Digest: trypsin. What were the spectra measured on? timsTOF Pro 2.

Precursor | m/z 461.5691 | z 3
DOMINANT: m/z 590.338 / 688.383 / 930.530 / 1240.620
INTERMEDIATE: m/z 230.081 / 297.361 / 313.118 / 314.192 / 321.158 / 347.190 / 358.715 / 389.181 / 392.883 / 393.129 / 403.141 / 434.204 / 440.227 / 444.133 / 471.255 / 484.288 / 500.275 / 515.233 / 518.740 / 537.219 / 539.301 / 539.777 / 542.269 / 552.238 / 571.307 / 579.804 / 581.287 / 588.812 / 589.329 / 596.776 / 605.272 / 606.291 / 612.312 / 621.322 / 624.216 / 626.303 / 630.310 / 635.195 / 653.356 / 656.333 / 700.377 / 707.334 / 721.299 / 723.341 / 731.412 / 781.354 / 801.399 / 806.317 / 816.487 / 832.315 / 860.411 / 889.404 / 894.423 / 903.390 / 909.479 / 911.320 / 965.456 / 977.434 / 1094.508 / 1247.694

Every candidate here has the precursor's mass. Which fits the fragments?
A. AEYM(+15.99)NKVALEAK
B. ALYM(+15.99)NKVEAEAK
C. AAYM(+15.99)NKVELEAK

Option C. How many b and y ions does each candidate match? 2 for A, 2 for B and 7 for C.

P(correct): 99%
Marked peaks: y3 = 347.190, b7-NH3^2 = 389.181, int. NKVE = 471.255, y5-H2O = 571.307, y5 = 589.329, y10-NH3^2 = 612.312, y11^2 = 656.333, y6 = 688.383, y7 = 816.487, y8 = 930.530, y10 = 1240.620